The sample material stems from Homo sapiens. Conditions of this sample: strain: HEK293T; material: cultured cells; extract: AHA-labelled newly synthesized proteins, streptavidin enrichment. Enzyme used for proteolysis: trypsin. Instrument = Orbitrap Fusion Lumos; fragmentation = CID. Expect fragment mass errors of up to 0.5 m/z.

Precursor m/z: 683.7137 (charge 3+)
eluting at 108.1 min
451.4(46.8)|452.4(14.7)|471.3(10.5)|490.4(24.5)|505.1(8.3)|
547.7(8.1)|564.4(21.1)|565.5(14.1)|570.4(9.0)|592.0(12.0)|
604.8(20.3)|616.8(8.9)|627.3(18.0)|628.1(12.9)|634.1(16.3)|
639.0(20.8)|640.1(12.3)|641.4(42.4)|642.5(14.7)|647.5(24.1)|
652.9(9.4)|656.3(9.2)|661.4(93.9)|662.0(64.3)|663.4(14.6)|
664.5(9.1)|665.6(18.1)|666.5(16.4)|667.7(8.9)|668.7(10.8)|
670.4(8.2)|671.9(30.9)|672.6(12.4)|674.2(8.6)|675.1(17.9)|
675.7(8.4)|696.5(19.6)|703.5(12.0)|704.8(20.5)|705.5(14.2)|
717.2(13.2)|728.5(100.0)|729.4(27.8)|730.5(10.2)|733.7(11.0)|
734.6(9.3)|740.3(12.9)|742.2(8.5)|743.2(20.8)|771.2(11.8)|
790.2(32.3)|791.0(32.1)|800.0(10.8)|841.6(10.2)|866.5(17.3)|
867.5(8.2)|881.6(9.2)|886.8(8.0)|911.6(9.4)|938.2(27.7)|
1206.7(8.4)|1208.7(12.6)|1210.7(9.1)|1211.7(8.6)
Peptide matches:
  (tmtpro)-GILDYLDNISPQQIR (high)
Elemental formula: C85[13C]7H150N22[15N]2O28
Theoretical neutral mass: 2048.1227 Da
Explained intensity: 34%
Bond coverage: 7 of 14
Neutral mass: 2048.119 Da
Order taken from the database: G1-D4, L6-N8, P11-Q13
Peak labels:
451.4(46.8) = unknown|452.4(14.7) = unknown|471.3(10.5) = unknown|490.4(24.5) = unknown|505.1(8.3) = unknown|
547.7(8.1) = unknown|564.4(21.1) = unknown|565.5(14.1) = unknown|570.4(9.0) = b3-H2O|592.0(12.0) = unknown|
604.8(20.3) = b8 2+|616.8(8.9) = unknown|627.3(18.0) = unknown|628.1(12.9) = unknown|634.1(16.3) = unknown|
639.0(20.8) = unknown|640.1(12.3) = unknown|641.4(42.4) = y5|642.5(14.7) = y5 13C|647.5(24.1) = unknown|
652.9(9.4) = unknown|656.3(9.2) = unknown|661.4(93.9) = b9 2+|662.0(64.3) = unknown|663.4(14.6) = unknown|
664.5(9.1) = unknown|665.6(18.1) = unknown|666.5(16.4) = unknown|667.7(8.9) = unknown|668.7(10.8) = unknown|
670.4(8.2) = unknown|671.9(30.9) = unknown|672.6(12.4) = unknown|674.2(8.6) = unknown|675.1(17.9) = unknown|
675.7(8.4) = unknown|696.5(19.6) = unknown|703.5(12.0) = b4|704.8(20.5) = unknown|705.5(14.2) = unknown|
717.2(13.2) = unknown|728.5(100.0) = y6|729.4(27.8) = y6 13C|730.5(10.2) = unknown|733.7(11.0) = unknown|
734.6(9.3) = unknown|740.3(12.9) = unknown|742.2(8.5) = unknown|743.2(20.8) = unknown|771.2(11.8) = unknown|
790.2(32.3) = unknown|791.0(32.1) = unknown|800.0(10.8) = unknown|841.6(10.2) = y7|866.5(17.3) = b5|
867.5(8.2) = b5 13C|881.6(9.2) = b13 2+|886.8(8.0) = unknown|911.6(9.4) = unknown|938.2(27.7) = b14 2+|
1206.7(8.4) = unknown|1208.7(12.6) = b8|1210.7(9.1) = unknown|1211.7(8.6) = unknown